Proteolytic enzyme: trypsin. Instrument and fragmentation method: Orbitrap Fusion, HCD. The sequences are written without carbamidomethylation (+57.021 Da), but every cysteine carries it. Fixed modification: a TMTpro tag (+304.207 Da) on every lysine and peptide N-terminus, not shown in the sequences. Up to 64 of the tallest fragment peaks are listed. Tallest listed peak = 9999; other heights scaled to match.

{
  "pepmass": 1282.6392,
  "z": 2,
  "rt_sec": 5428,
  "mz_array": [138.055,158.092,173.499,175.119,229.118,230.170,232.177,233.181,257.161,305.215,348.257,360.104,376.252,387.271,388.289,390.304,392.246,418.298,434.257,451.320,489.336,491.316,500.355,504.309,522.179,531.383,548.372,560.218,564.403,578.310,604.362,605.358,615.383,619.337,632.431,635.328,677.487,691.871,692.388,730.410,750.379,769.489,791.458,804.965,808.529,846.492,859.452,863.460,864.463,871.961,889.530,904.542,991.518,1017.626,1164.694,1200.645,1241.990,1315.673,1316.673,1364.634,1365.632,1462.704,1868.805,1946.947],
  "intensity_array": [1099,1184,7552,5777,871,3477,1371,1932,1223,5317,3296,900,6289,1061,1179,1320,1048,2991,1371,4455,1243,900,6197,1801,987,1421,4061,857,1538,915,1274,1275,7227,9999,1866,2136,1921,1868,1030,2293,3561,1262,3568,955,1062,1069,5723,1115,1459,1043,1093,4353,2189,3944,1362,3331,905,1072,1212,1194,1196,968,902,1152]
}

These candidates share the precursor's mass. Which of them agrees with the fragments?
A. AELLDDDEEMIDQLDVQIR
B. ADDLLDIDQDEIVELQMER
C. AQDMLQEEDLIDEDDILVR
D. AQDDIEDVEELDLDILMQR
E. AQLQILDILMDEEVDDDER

The answer is AQDMLQEEDLIDEDDILVR, option C. Count the b and y ions that match: 3 for A, 2 for B, 15 for C, 4 for D and 3 for E.

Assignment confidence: confident, 99%
Identified fragments:
* 158.09 = y1-NH3
* 175.12 = y1
* 229.12 = int. DL
* 257.16 = y2-NH3
* 305.22 = cleaved tag
* 348.26 = a1
* 360.10 = int. DED
* 376.25 = b1
* 387.27 = y3
* 500.36 = y4
* 504.31 = b2
* 615.38 = y5
* 619.34 = b3
* 730.41 = y6
* 750.38 = b4
* 859.45 = y7
* 863.46 = b5
* 991.52 = b6
* 1200.65 = y10
* 1315.67 = y11
* 1316.67 = y11 isotope
* 1364.63 = b9
* 1365.63 = b9 isotope